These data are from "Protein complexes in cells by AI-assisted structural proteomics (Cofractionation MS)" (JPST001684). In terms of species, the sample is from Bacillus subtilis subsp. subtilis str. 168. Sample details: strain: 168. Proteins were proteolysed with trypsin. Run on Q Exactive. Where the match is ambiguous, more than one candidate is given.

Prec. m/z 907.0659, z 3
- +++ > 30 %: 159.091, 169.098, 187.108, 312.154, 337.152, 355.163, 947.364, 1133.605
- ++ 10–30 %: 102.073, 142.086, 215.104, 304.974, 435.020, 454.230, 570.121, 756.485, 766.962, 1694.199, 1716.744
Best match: DVPAPDVFTNSQIMAWMM(ox)DEYSR 0.35; or DVPAPDVFTNSQIMAWM(ox)MDEYSR 0.25; or none of these 0.40
Fragment matches (first sequence):
mz,ion
159.091,imm. W
187.108,a2
169.098,PA internal
947.364,y7
312.154,b3
215.104,b2